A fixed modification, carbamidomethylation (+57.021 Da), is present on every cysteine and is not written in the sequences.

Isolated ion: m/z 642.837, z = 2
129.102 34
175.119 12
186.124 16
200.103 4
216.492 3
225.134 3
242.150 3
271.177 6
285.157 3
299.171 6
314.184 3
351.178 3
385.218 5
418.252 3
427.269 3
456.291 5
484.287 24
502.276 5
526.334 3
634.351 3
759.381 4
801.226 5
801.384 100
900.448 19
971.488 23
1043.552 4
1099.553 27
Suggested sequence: GKGAAVPSDQQAR (confidence 0.99)
Molecular formula: C52H89N19O19 | Monoisotopic mass: 1283.6582 Da | Explained intensity: 75% | Bond coverage: 6 of 12 | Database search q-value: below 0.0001 | Precursor neutral mass: 1283.659 Da
Fragment assignments:
mz,ion
175.119,y1
502.276,y4
801.384,y7
900.448,y8
971.488,y9
1099.553,y11
186.124,b2
314.184,b4
385.218,b5
484.287,b6
225.134,b3-H2O
456.291,a6
200.103,internal-QA
Likely co-fragmented peptide: IQGKVPEDSRR/2 at m/z 642.86, with b2 242.150, b3 299.171, y3 418.252, b4 427.269, b5 526.334, y9 1043.552

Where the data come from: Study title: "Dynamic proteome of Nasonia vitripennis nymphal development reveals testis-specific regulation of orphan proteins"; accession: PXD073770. This one is from Nasonia vitripennis. Proteins were cut into peptides with trypsin. The mass spectrometer was Q Exactive HF.